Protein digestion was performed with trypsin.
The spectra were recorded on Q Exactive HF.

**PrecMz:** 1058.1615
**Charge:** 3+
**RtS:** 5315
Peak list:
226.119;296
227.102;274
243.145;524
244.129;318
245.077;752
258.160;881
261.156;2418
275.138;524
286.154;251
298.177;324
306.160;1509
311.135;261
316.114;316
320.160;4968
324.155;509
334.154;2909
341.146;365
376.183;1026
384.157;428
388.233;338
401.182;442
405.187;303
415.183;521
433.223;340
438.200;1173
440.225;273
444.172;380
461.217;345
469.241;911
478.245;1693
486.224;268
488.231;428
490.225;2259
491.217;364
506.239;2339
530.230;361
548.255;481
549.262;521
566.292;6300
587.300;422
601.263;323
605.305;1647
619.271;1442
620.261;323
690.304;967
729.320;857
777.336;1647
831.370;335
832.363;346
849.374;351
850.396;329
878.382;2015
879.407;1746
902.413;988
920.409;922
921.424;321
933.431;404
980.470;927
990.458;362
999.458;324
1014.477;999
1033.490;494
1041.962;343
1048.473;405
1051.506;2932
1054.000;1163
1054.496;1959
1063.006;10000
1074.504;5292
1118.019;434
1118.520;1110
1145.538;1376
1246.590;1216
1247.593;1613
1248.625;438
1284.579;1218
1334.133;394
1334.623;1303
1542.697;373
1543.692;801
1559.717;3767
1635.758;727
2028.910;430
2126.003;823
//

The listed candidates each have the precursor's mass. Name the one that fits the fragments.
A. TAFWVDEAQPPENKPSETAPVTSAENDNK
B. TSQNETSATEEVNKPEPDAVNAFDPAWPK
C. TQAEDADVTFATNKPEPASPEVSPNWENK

A fits best. For the b and y ions, the match counts are 20 for A, 2 for B and 1 for C.

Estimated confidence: 99%
Identified fragments: 226.12 [QP internal]; 227.10 [PE internal]; 243.15 [y2-H2O]; 244.13 [y2-NH3]; 245.08 [DE internal]; 258.16 [WV-CO internal]; 261.16 [y2]; 286.15 [WV internal]; 298.18 [PVT internal]; 306.16 [FW-CO internal]; 316.11 [DEA internal]; 320.16 [b3]; 324.16 [PPE internal]; 334.15 [FW internal]; 341.15 [PEN internal]; 376.18 [y3]; 401.18 [WVD internal]; 415.18 [VDEA internal]; 433.22 [FWV internal]; 438.20 [PPEN internal]; 444.17 [DEAQ internal]; 469.24 [PENK internal]; 478.25 [a4]; 488.23 [b4-H2O]; 490.23 [y4]; 506.24 [b4]; 566.29 [PPENK internal]; 587.30 [b5-H2O]; 601.26 [y5-H2O]; 605.31 [b5]; 619.27 [y5]; 690.30 [y6]; 777.34 [y7]; 831.37 [b7-H2O]; 849.37 [b7]; 878.38 [y8]; 920.41 [b8]; 1014.48 [b18^2]; 1048.47 [b9]; 1054.00 [y20-H2O^2]; 1054.50 [y20-NH3^2]; 1063.01 [y20^2]; 1074.50 [y10]; 1118.02 [y21-H2O^2]; 1118.52 [y21-NH3^2]; 1246.59 [y12]; 1247.59 [y12 13C]; 1284.58 [y24^2]; 1334.13 [y25^2]; 1542.70 [y15-NH3]; 1559.72 [y15]